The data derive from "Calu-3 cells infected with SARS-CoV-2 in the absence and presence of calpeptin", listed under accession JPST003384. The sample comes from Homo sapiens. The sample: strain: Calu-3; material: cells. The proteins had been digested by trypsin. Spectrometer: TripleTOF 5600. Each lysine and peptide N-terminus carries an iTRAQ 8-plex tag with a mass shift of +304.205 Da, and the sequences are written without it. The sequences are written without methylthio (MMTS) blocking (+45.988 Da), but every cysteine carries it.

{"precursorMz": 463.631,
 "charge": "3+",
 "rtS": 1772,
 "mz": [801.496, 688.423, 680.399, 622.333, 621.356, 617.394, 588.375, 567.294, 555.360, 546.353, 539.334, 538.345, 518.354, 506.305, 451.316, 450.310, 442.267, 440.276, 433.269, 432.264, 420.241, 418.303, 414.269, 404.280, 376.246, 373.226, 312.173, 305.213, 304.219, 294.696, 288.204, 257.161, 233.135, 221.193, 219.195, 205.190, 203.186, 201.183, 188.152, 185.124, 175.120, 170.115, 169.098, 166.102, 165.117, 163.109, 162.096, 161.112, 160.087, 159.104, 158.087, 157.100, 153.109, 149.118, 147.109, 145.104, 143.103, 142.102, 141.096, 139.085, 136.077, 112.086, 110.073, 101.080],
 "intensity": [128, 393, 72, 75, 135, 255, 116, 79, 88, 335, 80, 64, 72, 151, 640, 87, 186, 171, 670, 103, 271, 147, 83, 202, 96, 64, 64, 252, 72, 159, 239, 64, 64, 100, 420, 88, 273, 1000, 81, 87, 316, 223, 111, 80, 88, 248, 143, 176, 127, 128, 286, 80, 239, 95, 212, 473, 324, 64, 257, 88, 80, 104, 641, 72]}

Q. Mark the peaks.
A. 451.32 y1; 588.38 y2; 433.27 b1; 546.35 b2; 617.39 b3; 688.42 b4; 518.35 a2; 110.07 H immonium; 305.21 whole tag

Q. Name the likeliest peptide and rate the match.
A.
- QIAAIHK: 99%